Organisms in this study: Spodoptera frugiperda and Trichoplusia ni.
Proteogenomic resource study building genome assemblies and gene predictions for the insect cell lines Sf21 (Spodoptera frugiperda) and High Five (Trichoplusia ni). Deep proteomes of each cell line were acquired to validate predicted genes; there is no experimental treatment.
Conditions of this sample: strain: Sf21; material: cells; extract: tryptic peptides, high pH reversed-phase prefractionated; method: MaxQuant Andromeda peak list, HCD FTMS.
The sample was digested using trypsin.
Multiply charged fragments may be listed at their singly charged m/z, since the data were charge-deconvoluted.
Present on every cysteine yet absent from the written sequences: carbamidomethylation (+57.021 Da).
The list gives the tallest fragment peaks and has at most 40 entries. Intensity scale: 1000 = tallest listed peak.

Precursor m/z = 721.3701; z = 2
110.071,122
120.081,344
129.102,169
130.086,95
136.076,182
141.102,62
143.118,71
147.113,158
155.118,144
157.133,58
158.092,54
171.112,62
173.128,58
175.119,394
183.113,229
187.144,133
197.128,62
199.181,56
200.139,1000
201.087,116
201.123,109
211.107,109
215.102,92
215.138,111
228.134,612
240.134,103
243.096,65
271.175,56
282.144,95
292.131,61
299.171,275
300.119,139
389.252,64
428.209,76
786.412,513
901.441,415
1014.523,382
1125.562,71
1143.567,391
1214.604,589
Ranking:
* NLAEIDSFYTIR (99%)
Chemical formula: C65H100N16O21 | Monoisotopic mass: 1440.7249 Da | Mass error: +0.5 ppm | Share of listed intensity explained: 77% | Bonds covered: 7 of 11 | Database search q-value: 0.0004 | Neutral mass: 1440.726 Da
Marked peaks:
175.119 y1
389.252 y3
786.412 y6
901.441 y7
1014.523 y8
1143.567 y9
1214.604 y10
228.134 b2
299.171 b3
428.209 b4
158.092 y1-NH3
1125.562 y9-H2O
211.107 b2-NH3
282.144 b3-NH3
200.139 a2
271.175 a3
187.144 int(TI-CO)
197.128 int(TI-H2O)
201.087 int(AE)
215.138 int(TI)
120.081 immonium F
136.076 immonium Y